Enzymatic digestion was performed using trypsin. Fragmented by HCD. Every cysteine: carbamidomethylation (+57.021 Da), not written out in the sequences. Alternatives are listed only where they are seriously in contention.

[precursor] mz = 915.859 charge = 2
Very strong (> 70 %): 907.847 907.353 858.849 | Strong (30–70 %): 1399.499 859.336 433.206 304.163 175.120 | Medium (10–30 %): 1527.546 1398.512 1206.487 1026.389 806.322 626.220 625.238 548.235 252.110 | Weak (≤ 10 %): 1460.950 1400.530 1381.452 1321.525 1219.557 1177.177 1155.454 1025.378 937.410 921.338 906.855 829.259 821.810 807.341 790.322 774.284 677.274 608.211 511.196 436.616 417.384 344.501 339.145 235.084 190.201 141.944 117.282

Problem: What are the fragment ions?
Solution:
mz,ion
175.120,y1 +R
304.163,y2 +E
433.206,y3 +E
548.235,y4 +D
677.274,y5 +E
806.322,y6 +E
921.338,y7 +D
1206.487,y9 +ER
1321.525,y10 +D
790.322,y13^2+ +SGN
858.849,y14^2+ +H
252.110,b2 +NH
339.145,b3 +S
625.238,b6 +GND
1398.512,b12
1527.546,b13 +E
235.084,b2-NH3
608.211,b6-NH3
906.855,prec-H2O^2+
907.353,prec-NH3^2+
907.847,prec-NH3^2+ isotope

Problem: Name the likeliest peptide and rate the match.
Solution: NHSGNDERDEEDEER, high, 99%

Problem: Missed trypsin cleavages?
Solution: Yes; the enzyme missed 1, after R8.

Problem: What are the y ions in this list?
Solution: y1, y2, y3, y4, y5, y6, y7, y9, y10, y13 and y14.

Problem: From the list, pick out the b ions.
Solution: b2, b3, b6, b12 and b13.